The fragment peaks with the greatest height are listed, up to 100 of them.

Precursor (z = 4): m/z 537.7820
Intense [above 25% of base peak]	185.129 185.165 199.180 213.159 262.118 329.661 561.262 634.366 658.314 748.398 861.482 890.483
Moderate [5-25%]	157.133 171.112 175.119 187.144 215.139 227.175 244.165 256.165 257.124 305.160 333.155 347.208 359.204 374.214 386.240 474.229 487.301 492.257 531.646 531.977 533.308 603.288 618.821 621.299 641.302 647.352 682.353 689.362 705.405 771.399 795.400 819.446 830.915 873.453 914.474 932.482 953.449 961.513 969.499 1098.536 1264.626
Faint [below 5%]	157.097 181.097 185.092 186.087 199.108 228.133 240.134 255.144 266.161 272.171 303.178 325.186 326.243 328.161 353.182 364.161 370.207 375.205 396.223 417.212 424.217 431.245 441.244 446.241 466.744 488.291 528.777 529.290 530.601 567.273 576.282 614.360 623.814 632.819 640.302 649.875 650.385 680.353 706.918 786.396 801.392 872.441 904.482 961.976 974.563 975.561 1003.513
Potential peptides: {"ILGGFAPEHKEPTLPSDSPR": "confident, 99%"}
PTMs: none; Chemical formula: C96H150N26O30; Calculated mass: 2147.1011 Da; Share of listed intensity explained: 41%; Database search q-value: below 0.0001; Source protein: Non-receptor tyrosine-protein kinase TNK1 (TNK1, Q13470); Position in protein: 79-98; Taxon: Homo sapiens; Precursor neutral mass: 2147.099 Da; Stretches of unproven order: G3-F5, P7-E8, H9-K10
Peak labels:
175.119  y1
199.180  a2
227.175  b2
228.133  int. LGG
255.144  y2-NH3
262.118  int. GGF
272.171  y2
329.661  y6(2+)
333.155  int. GGFA
359.204  y3
364.161  int. PEH
474.229  y4
488.291  b5
492.257  int. PEHK
530.601  y14(3+)
561.262  y5
621.299  int. PEHKE
640.302  y6-H2O
658.314  y6
680.353  b13-H2O(2+)
682.353  y12(2+)
689.362  b13(2+)
771.399  y7
786.396  y14-H2O(2+)
795.400  y14(2+)
830.915  y15(2+)
872.441  y8
969.499  y9
1098.536  y10

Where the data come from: Organisms in this study: Homo sapiens and Mus musculus. The digest was prepared with trypsin. Recorded on Q Exactive.